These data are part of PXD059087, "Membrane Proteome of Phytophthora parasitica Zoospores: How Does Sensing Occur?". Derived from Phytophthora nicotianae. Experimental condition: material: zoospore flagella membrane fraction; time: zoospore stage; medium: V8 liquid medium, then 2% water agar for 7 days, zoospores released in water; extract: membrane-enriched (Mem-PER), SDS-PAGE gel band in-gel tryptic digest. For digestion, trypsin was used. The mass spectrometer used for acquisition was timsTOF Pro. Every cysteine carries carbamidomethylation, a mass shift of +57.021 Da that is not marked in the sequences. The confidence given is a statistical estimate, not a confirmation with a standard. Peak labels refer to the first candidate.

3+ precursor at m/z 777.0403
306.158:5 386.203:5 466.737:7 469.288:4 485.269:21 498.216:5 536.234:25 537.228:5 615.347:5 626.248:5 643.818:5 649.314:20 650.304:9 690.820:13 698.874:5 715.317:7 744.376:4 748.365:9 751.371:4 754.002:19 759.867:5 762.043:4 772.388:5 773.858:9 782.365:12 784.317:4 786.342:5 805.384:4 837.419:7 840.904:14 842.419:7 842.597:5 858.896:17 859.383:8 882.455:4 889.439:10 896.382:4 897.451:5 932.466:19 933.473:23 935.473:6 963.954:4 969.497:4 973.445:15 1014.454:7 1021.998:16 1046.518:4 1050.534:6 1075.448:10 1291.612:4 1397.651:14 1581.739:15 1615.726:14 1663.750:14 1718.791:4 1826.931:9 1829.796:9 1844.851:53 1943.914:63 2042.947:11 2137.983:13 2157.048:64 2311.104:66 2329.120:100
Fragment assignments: y5 = 536.234 | y6 +L = 649.314 | y7 +V = 748.365 | y9 +PS = 932.466 | y9²⁺ = 466.737 | y10 +N = 1046.518 | y13²⁺ +HDM = 715.317 | y15 +SV = 1615.726 | y16²⁺ +T = 858.896 | y17 +Q = 1844.851 | y18 +V = 1943.914 | y19 +V = 2042.947 | y19²⁺ = 1021.998 | y21 +GG = 2157.048 | b5 = 386.203 | b6 +V = 485.269 | b14 = 1397.651 | b16 +PS = 1581.739 | b17²⁺ +V = 840.904 | b18²⁺ +L = 897.451 | y18-NH3²⁺ = 963.954 | b10-H2O = 882.455 | b14-NH3²⁺ = 690.820 | b16-H2O²⁺ = 782.365 | b17-NH3 = 1663.750 | b22-NH3 = 2137.983 | precursor = 2329.120 | y9 iso1 = 933.473
Possible sequences:
- ATGGVVQTSVHDMNPSVLGSCGR (confidence 99%)
Modified residues: only the fixed ones; Elemental formula: C94H157N31O34S2; Theoretical neutral mass: 2328.0951 Da; Error: +1.7 ppm; Share of listed intensity explained: 67%; Bond coverage: 12 of 22; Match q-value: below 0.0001; Observed mass: 2328.099 Da; Order not fixed by the main ion series: A1-T2, S9-V10, H11-M13, P15-S16, G19-R23